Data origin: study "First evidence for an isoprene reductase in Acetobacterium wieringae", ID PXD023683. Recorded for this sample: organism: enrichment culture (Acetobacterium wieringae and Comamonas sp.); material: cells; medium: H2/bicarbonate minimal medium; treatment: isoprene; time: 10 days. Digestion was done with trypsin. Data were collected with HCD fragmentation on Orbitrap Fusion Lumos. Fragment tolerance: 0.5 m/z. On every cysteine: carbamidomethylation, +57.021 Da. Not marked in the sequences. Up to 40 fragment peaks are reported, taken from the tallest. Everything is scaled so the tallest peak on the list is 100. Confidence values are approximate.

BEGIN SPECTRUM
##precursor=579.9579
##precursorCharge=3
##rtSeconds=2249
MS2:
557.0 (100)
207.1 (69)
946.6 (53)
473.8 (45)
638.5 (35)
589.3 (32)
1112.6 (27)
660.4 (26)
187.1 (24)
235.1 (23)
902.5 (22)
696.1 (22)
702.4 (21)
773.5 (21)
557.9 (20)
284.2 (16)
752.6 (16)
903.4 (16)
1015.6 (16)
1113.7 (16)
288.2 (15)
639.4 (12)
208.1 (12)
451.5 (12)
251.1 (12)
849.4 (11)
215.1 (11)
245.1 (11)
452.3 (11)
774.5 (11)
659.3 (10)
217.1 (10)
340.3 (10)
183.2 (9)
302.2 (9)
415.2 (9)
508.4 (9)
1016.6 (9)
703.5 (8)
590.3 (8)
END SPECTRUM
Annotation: 589.3 y4; 660.4 y5 +A; 773.5 y6 +I; 902.5 y7 +E; 1015.6 y8 +L; 508.4 y8++; 1112.6 y9 +P; 557.0 y9++; 638.5 y10++ +Y; 696.1 y11++ +D; 752.6 y12++ +I; 235.1 b2 +SF; 217.1 b2-H2O; 207.1 a2; 590.3 y4 13C; 774.5 y6 13C; 903.4 y7 13C; 1016.6 y8 13C; 1113.7 y9 13C
Candidates:
#1 SFIDYPLEIAHNYR (0.99)
Modified residues: none; Formula: C81H116N20O23; Mass error: -0.2 ppm; Backbone bonds with an ion: 9 of 13; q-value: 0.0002; Measured neutral mass: 1736.852 Da